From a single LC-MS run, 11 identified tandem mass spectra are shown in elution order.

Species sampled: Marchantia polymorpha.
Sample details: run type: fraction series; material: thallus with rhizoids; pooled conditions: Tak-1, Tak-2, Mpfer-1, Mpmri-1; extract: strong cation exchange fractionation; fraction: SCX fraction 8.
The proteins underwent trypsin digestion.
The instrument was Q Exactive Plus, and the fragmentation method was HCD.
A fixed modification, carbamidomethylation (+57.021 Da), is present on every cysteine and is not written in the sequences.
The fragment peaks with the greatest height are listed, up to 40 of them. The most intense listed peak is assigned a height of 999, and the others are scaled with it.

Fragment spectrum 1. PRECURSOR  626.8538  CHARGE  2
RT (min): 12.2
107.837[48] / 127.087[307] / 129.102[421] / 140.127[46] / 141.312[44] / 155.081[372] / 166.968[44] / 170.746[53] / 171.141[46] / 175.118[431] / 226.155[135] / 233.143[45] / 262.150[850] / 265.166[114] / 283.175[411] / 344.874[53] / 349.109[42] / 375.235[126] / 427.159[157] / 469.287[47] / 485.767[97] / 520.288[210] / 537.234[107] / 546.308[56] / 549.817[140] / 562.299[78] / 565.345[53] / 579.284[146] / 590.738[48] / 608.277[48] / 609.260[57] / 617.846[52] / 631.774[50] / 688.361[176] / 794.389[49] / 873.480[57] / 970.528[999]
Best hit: GPKPGKPTDVTR (confidence 0.99)
Chemical formula: C54H93N17O17; Error: -0.4 ppm; Precursor neutral mass: 1251.693 Da
Peak assignments: 127.087 (a2) | 155.081 (b2) | 175.118 (y1) | 226.155 (int PK) | 265.166 (b3-H2O) | 283.175 (b3) | 375.235 (y3) | 485.767 (y9²⁺) | 549.817 (y10²⁺) | 565.345 (b6) | 617.846 (precursor-H2O²⁺) | 688.361 (y6) | 873.480 (y8) | 970.528 (y9)

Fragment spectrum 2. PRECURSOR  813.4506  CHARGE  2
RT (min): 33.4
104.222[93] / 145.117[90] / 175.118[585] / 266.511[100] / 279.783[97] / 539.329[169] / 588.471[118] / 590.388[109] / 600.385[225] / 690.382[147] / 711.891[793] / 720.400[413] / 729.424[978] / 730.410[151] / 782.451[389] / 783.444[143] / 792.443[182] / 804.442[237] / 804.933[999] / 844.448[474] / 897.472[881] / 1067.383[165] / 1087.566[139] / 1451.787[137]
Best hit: SVPVRKDDEVQVVR (confidence 0.90)
Chemical formula: C69H120N22O23; Error: -1.9 ppm; Precursor neutral mass: 1624.887 Da
Peak assignments: 175.118 (y1) | 539.329 (b5) | 600.385 (y5) | 711.891 (y12-NH3²⁺) | 720.400 (y12²⁺) | 729.424 (y6) | 782.451 (b7) | 804.442 (precursor-H2O²⁺) | 804.933 (precursor-NH3²⁺) | 844.448 (y7) | 897.472 (b8) | 1087.566 (y9) | 1451.787 (b13)

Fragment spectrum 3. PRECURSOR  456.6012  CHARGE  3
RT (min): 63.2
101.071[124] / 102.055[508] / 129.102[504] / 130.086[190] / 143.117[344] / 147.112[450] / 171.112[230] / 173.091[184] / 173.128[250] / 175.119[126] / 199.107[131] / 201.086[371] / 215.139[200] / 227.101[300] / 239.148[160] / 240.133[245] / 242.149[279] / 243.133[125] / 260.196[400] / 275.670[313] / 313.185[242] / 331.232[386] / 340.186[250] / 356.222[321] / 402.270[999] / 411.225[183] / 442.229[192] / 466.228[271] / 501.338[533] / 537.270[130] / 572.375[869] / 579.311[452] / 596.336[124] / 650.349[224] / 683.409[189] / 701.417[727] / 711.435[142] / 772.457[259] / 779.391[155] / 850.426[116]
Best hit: QKPELAEAVAAIK (confidence 0.99)
Chemical formula: C61H106N16O19; Error: -0.2 ppm; Precursor neutral mass: 1366.782 Da
Peak assignments: 101.071 (a1) | 102.055 (imm E) | 129.102 (y1-H2O) | 130.086 (y1-NH3) | 143.117 (int AV-CO) | 147.112 (y1) | 171.112 (int AV) | 173.091 (int AE-CO) | 199.107 (int PE-CO) | 201.086 (int AE) | 215.139 (int EL-CO) | 227.101 (int PE) | 239.148 (b2-H2O) | 240.133 (b2-NH3) | 242.149 (int AVA) | 243.133 (int EL) | 260.196 (y2) | 313.185 (int AVAA) | 331.232 (y3) | 340.186 (int PEL) | 402.270 (y4) | 411.225 (int PELA) | 466.228 (b4-NH3) | 501.338 (y5) | 572.375 (y6) | 579.311 (b5-NH3) | 596.336 (b5) | 650.349 (b6-NH3) | 683.409 (y7-H2O) | 701.417 (y7) | 772.457 (y8) | 779.391 (b7-NH3) | 850.426 (b8-NH3)

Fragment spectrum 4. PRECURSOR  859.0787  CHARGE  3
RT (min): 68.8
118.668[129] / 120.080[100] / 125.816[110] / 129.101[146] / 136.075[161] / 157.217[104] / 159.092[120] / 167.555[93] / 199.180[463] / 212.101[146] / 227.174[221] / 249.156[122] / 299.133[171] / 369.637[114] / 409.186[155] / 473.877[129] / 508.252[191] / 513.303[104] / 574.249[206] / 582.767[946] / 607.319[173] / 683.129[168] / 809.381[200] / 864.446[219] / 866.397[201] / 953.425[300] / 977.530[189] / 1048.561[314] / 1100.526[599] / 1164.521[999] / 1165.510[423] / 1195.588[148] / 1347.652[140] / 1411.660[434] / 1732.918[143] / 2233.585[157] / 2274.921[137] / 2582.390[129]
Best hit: LISGDHIGALAM(+15.99)SEPNSGSDVVSM(+15.99)R (confidence 0.90)
Chemical formula: C105H175N31O40S2; Error: +3.4 ppm; Precursor neutral mass: 2574.214 Da
Peak assignments: 199.180 (a2) | 212.101 (int PN) | 227.174 (b2) | 299.133 (int PNS) | 409.186 (y3) | 508.252 (y4) | 574.249 (y11-NH3²⁺) | 582.767 (y11²⁺) | 607.319 (y5) | 809.381 (y7) | 864.446 (b9) | 866.397 (y8) | 953.425 (y9) | 977.530 (b10) | 1048.561 (b11) | 1100.526 (y11-CH4SO) | 1164.521 (y11) | 1195.588 (b12) | 1411.660 (b14)

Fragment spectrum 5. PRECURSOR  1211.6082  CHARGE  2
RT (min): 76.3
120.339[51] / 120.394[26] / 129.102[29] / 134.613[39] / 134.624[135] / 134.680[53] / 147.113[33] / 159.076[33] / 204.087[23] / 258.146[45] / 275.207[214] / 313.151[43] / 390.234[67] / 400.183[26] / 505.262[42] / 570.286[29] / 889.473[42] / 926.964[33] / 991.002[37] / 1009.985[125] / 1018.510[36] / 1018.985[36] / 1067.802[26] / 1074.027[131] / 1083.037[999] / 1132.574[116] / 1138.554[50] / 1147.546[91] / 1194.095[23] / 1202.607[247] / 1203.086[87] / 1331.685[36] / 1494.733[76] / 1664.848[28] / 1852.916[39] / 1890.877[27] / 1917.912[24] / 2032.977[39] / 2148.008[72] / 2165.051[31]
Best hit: SAVPSGASTGIYEALELRDDDKK (confidence 0.99)
Chemical formula: C103H168N28O39; Error: -0.2 ppm; Precursor neutral mass: 2421.202 Da
Peak assignments: 129.102 (y1-H2O) | 147.113 (y1) | 159.076 (b2) | 258.146 (b3) | 275.207 (y2) | 313.151 (int PSGA) | 390.234 (y3) | 400.183 (int PSGAS) | 505.262 (y4) | 570.286 (b7) | 889.473 (y7) | 926.964 (y16²⁺) | 991.002 (y18²⁺) | 1018.510 (y8) | 1074.027 (y20-H2O²⁺) | 1083.037 (y20²⁺) | 1132.574 (y21²⁺) | 1138.554 (b22²⁺) | 1202.607 (precursor-H2O²⁺) | 1203.086 (precursor-NH3²⁺) | 1331.685 (y11) | 1494.733 (y12) | 1664.848 (y14) | 1852.916 (y16) | 2032.977 (b20) | 2148.008 (b21) | 2165.051 (y20)

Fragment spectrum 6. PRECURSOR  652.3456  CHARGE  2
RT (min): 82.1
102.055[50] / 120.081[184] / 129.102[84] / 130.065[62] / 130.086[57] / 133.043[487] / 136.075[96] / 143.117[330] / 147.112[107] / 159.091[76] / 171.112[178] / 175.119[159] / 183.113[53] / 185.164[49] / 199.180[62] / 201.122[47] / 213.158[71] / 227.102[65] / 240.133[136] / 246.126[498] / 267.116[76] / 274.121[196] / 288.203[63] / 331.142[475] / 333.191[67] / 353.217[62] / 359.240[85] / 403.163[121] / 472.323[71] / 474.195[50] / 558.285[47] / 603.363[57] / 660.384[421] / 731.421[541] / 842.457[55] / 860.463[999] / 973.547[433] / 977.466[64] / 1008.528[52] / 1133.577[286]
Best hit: AVCIEAGMLALR (confidence 0.99)
Chemical formula: C55H98N16O16S2; Error: -1.7 ppm; Precursor neutral mass: 1302.677 Da
Peak assignments: 102.055 (imm E) | 133.043 (imm C(cam)) | 143.117 (a2) | 171.112 (b2) | 175.119 (y1) | 246.126 (int CI-CO) | 274.121 (int CI) | 288.203 (y2) | 331.142 (b3) | 359.240 (y3) | 403.163 (int CIE) | 472.323 (y4) | 558.285 (y10-H2O²⁺) | 603.363 (y5) | 660.384 (y6) | 731.421 (y7) | 842.457 (y8-H2O) | 860.463 (y8) | 973.547 (y9) | 1133.577 (y10)

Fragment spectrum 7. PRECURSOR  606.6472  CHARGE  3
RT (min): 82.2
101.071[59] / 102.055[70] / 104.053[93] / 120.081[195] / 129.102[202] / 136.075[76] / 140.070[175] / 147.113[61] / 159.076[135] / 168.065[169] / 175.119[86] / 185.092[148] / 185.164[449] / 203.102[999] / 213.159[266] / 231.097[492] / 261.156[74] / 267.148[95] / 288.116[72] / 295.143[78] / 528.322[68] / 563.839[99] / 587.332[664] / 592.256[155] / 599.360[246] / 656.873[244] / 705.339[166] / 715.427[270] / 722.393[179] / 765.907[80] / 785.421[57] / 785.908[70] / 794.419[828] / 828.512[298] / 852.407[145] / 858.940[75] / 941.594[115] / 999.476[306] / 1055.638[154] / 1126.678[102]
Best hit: TEGSMDAANLLKPMLAR (confidence 0.99)
Chemical formula: C76H132N22O25S2; Error: +1.2 ppm; Precursor neutral mass: 1816.920 Da
Peak assignments: 102.055 (imm E) | 104.053 (imm M) | 175.119 (y1) | 203.102 (a2) | 231.097 (b2) | 288.116 (b3) | 528.322 (y9²⁺) | 563.839 (y10²⁺) | 587.332 (y5) | 599.360 (y11²⁺) | 656.873 (y12²⁺) | 715.427 (y6) | 722.393 (y13²⁺) | 765.907 (y14²⁺) | 785.421 (y15-H2O²⁺) | 785.908 (y15-NH3²⁺) | 794.419 (y15²⁺) | 828.512 (y7) | 858.940 (y16²⁺) | 941.594 (y8) | 1055.638 (y9) | 1126.678 (y10)

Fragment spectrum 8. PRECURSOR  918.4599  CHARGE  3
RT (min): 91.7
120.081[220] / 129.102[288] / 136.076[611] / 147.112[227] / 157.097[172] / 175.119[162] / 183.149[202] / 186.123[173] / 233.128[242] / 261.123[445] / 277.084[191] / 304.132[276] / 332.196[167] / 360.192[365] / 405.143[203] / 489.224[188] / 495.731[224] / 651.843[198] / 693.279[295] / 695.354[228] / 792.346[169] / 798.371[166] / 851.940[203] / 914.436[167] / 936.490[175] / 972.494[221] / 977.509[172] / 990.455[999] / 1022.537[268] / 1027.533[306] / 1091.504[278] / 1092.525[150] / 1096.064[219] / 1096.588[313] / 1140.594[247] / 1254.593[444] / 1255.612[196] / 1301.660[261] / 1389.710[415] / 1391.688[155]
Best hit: LMINNAQELLPYVYTPTVGEACEK (confidence 0.90)
Chemical formula: C122H193N29O39S2; Error: +4.6 ppm; Precursor neutral mass: 2752.358 Da
Peak assignments: 129.102 (y1-H2O) | 136.076 (imm Y) | 147.112 (y1) | 360.192 (int PYV) | 495.731 (y9²⁺) | 693.279 (y6) | 792.346 (y7) | 798.371 (y14-H2O²⁺) | 914.436 (b8) | 990.455 (y9) | 1027.533 (b9) | 1091.504 (y10) | 1140.594 (b10)

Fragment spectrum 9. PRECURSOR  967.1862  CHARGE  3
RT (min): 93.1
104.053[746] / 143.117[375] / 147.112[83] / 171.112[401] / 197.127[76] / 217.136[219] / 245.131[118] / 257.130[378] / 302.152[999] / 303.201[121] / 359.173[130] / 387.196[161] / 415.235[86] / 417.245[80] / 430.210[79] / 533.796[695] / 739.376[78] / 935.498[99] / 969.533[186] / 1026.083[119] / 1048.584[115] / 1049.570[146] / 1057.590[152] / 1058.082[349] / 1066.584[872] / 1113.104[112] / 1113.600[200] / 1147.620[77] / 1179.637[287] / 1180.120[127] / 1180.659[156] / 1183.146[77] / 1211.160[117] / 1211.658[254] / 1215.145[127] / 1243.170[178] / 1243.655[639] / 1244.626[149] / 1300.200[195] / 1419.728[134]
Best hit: GIMLGADQPVILHM(+15.99)LDIPPAAEALNGVK (confidence 0.90)
Chemical formula: C129H215N33O38S2; Error: +0.7 ppm; Precursor neutral mass: 2898.537 Da
Peak assignments: 104.053 (imm M) | 143.117 (a2) | 147.112 (y1) | 171.112 (b2) | 197.127 (int PV) | 217.136 (int IM-CO) | 245.131 (int IM) | 302.152 (b3) | 303.201 (y3) | 415.235 (b4) | 417.245 (y4) | 533.796 (y11²⁺) | 969.533 (y10) | 1057.590 (y20²⁺) | 1058.082 (y20²⁺ iso1) | 1066.584 (y11) | 1113.104 (y21-NH3²⁺) | 1113.600 (y21-NH3²⁺ iso1)

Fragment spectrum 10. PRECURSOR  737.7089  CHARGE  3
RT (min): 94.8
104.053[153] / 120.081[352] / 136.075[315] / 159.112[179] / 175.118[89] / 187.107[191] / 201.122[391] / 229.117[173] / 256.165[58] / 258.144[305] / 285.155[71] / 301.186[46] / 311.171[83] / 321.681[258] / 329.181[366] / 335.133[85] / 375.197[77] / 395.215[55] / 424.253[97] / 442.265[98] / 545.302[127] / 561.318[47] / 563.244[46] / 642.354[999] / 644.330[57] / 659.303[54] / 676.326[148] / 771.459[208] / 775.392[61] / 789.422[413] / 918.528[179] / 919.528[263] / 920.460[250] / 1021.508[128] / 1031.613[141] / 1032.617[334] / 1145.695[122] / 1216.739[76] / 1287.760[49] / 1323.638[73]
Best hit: DLYGNIVLSGGTTMFPGIAER (confidence 0.99)
Chemical formula: C98H155N25O31S; Error: +0.3 ppm; Precursor neutral mass: 2210.105 Da
Peak assignments: 104.053 (imm M) | 120.081 (imm F) | 136.075 (imm Y) | 175.118 (y1) | 201.122 (a2) | 229.117 (b2) | 258.144 (int LSG) | 285.155 (int GNI) | 321.681 (y6²⁺) | 335.133 (int YGN) | 375.197 (y3) | 395.215 (y7²⁺) | 545.302 (y5) | 563.244 (b5) | 642.354 (y6) | 659.303 (b6-NH3) | 676.326 (b6) | 775.392 (b7) | 789.422 (y7) | 920.460 (y8) | 1021.508 (y9) | 1323.638 (y13)

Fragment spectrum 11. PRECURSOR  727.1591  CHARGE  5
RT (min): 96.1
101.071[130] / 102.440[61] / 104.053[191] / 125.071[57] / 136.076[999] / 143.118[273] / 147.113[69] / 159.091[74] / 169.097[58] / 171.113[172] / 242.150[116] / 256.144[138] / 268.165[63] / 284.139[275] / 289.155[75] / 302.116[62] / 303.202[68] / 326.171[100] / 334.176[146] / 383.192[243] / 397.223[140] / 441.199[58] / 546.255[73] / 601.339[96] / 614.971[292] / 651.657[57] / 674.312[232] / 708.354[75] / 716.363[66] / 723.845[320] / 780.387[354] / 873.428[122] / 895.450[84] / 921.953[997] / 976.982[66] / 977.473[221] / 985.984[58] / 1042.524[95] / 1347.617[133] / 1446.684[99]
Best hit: GIYPAVDPLDSTSTMLQPWIVGEEHYETAQGVK (confidence 0.90)
Chemical formula: C163H247N39O53S; Error: +1.1 ppm; Precursor neutral mass: 3630.759 Da
Peak assignments: 101.071 (imm Q) | 104.053 (imm M) | 136.076 (imm Y) | 143.118 (a2) | 147.113 (y1) | 159.091 (imm W) | 169.097 (int PA) | 171.113 (b2) | 242.150 (int LQ) | 256.144 (int PW-CO) | 268.165 (int PAV) | 284.139 (int PW) | 303.202 (y3) | 326.171 (int DPL) | 334.176 (b3) | 383.192 (int PAVD) | 397.223 (int PWI) | 441.199 (int DPLD) | 601.339 (b6) | 614.971 (y16³⁺) | 674.312 (y12²⁺) | 716.363 (b7) | 723.845 (y13²⁺) | 780.387 (y14²⁺) | 873.428 (y15²⁺) | 895.450 (y8) | 921.953 (y16²⁺) | 976.982 (y17-H2O²⁺) | 977.473 (y17-NH3²⁺) | 985.984 (y17²⁺) | 1042.524 (y18²⁺) | 1347.617 (y12) | 1446.684 (y13)